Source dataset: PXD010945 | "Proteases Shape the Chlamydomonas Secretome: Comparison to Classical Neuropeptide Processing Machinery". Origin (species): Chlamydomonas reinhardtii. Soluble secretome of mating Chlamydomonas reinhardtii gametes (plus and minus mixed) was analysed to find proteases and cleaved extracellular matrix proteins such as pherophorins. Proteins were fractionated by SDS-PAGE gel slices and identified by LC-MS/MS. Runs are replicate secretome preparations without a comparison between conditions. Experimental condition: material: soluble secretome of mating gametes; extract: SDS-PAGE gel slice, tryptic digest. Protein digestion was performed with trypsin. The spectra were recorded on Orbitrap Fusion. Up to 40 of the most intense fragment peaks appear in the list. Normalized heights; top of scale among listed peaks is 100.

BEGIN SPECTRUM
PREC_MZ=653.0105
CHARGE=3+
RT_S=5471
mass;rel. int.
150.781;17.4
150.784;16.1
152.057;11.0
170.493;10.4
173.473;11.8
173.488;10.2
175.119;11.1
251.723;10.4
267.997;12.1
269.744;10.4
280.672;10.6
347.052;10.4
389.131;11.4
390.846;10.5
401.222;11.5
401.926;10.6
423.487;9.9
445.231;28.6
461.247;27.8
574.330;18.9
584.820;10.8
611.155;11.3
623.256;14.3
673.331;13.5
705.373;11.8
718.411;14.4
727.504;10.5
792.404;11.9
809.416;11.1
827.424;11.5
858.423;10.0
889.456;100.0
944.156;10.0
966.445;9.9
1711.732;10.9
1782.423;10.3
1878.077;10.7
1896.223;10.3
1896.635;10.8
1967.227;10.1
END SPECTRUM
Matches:
  VGLGTDVAGGIQPSMLSAQR, 90%
Molecular formula: C82H141N25O28S | Calculated monoisotopic mass: 1956.0099 Da | Bond coverage: 7 of 19 | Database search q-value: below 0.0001 | Protein: Guanine deaminase (CHLRE_03g145267v5, A0A2K3DVB1) | Residues: 316-335
Interpreted peaks:
- y1 +R, 175.12
- y4 +SAQ, 461.25
- y5 +L, 574.33
- y6 +M, 705.37
- y7 +S, 792.40
- y8 +P, 889.46
- y8²⁺, 445.23
- b10, 827.42
- b10-H2O, 809.42